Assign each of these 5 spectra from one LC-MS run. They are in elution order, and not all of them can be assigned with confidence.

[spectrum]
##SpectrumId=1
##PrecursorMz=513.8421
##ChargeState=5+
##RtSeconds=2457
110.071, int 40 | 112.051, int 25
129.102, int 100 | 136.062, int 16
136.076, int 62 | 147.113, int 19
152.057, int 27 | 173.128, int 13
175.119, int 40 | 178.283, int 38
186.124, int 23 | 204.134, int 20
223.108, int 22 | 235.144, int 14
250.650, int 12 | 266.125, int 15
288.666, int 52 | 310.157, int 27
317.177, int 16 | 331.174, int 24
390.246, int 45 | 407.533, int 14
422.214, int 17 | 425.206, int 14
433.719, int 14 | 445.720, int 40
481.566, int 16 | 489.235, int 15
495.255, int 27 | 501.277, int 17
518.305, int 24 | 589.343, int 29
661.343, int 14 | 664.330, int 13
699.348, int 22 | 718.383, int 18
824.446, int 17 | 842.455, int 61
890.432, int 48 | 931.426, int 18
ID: [+42.0106]-HQGVM[+15.9949]VGMGQKDSYVGDEAQSKR - 0.35; alternatively [+42.0106]-HQGVMVGM[+15.9949]GQKDSYVGDEAQSKR - 0.30; alternatively HQGVM[+15.9949]VGMGQK[+42.0106]DSYVGDEAQSKR - 0.20
The peaks do not settle the modification site.
Peak assignments, taking the likeliest candidate: imm. H = 110.071, imm. Y = 136.076, y1 = 175.119, y4-H2O++ = 250.650, y3 = 390.246, y8++ = 445.720, y9++ = 495.255, y4-NH3 = 501.277, y4 = 518.305, y5 = 589.343, y6 = 718.383, y8 = 890.432

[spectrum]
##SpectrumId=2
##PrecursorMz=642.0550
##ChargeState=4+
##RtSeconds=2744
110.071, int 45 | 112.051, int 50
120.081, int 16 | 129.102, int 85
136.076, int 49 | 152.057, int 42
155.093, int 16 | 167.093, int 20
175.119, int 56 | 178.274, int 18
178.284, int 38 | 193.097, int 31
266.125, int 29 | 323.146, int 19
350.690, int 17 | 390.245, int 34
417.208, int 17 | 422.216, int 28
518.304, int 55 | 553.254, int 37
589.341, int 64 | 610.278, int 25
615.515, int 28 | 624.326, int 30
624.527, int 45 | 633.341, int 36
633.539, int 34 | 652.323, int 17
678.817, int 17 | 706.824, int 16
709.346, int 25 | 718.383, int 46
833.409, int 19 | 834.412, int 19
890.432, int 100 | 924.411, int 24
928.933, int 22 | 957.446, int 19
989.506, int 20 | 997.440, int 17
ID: [+42.0106]-HQGVM[+15.9949]VGMGQKDSYVGDEAQSKR - 0.35; alternatively [+42.0106]-HQGVMVGM[+15.9949]GQKDSYVGDEAQSKR - 0.35; alternatively HQGVM[+15.9949]VGMGQK[+42.0106]DSYVGDEAQSKR - 0.20
The peaks do not settle the modification site.
Peak assignments, taking the likeliest candidate: imm. H = 110.071, imm. Y = 136.076, y1 = 175.119, y6-H2O++ = 350.690, y3 = 390.245, y7++ = 417.208, y4 = 518.304, y5 = 589.341, y6 = 718.383, y7 = 833.409, y7 isotope = 834.412, y8 = 890.432, b17++ = 924.411, y9 = 989.506

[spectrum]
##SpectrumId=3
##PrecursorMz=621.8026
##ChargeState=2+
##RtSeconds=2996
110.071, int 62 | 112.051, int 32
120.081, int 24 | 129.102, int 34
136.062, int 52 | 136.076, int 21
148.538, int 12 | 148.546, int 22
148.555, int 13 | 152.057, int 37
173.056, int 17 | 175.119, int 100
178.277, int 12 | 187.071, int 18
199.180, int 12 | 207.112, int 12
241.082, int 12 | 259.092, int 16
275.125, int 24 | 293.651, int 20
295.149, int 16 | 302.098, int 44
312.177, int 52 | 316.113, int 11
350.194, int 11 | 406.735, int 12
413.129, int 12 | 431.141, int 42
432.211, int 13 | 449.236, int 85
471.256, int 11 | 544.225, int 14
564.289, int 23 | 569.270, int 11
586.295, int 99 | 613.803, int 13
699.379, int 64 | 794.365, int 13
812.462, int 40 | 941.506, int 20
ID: EDGELIEYFK - 0.80
Peak assignments: imm. F = 120.081, y1-H2O = 129.102, imm. Y = 136.076, b3 = 302.098, y5++ = 350.194, y6++ = 406.735, b4-H2O = 413.129, b4 = 431.141, y7++ = 471.256, b5 = 544.225, y4-NH3 = 569.270, y4 = 586.295, y5 = 699.379, y6 = 812.462, y7 = 941.506

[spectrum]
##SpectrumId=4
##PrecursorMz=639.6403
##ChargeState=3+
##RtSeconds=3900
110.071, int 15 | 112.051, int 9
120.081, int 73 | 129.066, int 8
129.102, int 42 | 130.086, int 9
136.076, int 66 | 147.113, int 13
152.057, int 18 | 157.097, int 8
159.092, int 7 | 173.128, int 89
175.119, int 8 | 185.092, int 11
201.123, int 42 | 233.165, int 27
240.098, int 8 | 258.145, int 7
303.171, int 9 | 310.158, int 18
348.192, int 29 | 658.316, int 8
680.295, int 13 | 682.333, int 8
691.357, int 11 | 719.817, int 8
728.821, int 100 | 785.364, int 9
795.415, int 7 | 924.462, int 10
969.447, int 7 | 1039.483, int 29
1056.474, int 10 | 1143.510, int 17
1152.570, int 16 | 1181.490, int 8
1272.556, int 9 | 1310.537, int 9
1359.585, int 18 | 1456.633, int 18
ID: SLFIPSESSYDRC[+57.0215]VEK - 0.99
Calculated mass: 1915.8986 Da
Protein's organism: Mus musculus
Peak assignments: imm. F = 120.081, y1-H2O = 129.102, y1-NH3 = 130.086, imm. Y = 136.076, y1 = 147.113, internal PS-CO = 157.097, a2 = 173.128, internal PS = 185.092, b2 = 201.123, y2-H2O = 258.145, b3 = 348.192, y11++ = 680.295, y5 = 691.357, y12-H2O++ = 719.817, y12++ = 728.821, y13++ = 785.364, y7 = 969.447, y8 = 1056.474, y9 = 1143.510, y10 = 1272.556, y11 = 1359.585, y12 = 1456.633

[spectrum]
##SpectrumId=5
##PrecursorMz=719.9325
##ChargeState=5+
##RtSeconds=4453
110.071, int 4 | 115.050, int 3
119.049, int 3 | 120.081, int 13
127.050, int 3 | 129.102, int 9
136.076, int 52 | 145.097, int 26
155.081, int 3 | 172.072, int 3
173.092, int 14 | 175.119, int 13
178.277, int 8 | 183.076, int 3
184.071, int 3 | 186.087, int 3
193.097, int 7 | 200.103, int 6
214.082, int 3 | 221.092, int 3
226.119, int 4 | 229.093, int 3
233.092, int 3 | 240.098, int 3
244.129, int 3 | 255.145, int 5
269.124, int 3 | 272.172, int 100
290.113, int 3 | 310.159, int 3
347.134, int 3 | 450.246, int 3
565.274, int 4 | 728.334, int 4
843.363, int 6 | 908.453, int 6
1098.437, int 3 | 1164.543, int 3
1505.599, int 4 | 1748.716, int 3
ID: TAAQC[+57.0215]LEHYEFLLDKTAQRDNEEETTDDPR - 0.60
Peak assignments: imm. H = 110.071, imm. F = 120.081, imm. Y = 136.076, a2 = 145.097, b2-H2O = 155.081, b2 = 173.092, y1 = 175.119, internal AQ = 200.103, b3-H2O = 226.119, b3 = 244.129, y2-NH3 = 255.145, y2 = 272.172

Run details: Sample source (organism): Mus musculus. Proximity labelling (BioID with BioSITe peptide enrichment) in mouse fibroblasts maps proteins at the nuclear lamina and lamin-associated domains (LADs). Cells expressing BirA-m6A-tracer with DD-Dam-LMNB1 were grown with or without shield-1 ligand, and compared with LAP2β-BioID and BirA-m6A-tracer-only controls. Cleavage enzyme: trypsin. MS2 spectra: HCD, acquired on LTQ Orbitrap.